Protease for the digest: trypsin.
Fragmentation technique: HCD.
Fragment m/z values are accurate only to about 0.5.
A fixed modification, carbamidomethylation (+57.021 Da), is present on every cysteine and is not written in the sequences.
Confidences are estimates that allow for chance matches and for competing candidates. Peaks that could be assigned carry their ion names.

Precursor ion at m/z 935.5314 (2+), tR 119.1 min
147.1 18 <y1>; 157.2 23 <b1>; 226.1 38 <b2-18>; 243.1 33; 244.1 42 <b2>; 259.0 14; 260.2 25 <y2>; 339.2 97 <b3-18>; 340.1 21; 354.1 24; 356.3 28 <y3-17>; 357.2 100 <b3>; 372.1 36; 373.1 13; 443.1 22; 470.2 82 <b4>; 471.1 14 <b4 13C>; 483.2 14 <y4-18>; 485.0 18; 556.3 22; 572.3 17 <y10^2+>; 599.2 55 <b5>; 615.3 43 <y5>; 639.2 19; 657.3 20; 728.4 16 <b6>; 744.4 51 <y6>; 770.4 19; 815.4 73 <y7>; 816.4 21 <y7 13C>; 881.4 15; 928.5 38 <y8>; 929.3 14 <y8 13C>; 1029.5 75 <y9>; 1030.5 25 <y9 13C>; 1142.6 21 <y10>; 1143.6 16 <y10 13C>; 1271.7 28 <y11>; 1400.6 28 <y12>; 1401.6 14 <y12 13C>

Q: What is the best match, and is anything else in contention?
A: (carb)-LSLLEELTLAENQLLK
Estimated confidence: 90%
Other contenders: none

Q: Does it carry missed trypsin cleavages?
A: None were missed.